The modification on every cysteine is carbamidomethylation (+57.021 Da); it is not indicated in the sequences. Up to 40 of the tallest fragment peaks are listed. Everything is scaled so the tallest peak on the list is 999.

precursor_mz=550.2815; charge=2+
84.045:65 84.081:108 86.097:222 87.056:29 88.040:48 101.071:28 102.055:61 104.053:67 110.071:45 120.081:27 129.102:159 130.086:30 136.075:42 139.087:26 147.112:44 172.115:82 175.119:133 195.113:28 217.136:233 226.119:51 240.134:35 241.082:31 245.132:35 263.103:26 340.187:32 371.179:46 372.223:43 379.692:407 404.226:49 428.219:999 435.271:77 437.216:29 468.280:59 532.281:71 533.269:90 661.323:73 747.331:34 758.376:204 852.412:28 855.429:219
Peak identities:
y1 +R	175.119
y4 +ASA	404.226
y5 +E	533.269
y6 +Q	661.323
y7 +P	758.376
y7++	379.692
y8 +P	855.429
y8++	428.219
b2 +MI	245.132
y7-NH3++	371.179
a2	217.136
int PP	195.113
int PQ	226.119
imm E-H2O	84.045
imm L/I	86.097
imm Q	101.071
imm E	102.055
imm M	104.053
Potential peptides:
  MIPPQEASAR - 99%
Modified residues: none
Error: -0.7 ppm
Intensity explained: 73%
Backbone bonds with an ion: 6 of 9
Precursor neutral mass: 1098.548 Da
Order not fixed by the main ion series: M1-I2, A7-A9

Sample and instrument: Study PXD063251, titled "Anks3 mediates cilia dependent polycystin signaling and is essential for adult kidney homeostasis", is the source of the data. Origin (species): Mus musculus. Conditions of this sample: strain: Pkd1 flox/flox; Pax8rtTA; TetOCre; material: primary kidney cell culture; extract: anti-Anks3 immunoprecipitate, 75 kDa gel band. Proteolysis: trypsin. The instrument was Q Exactive Plus.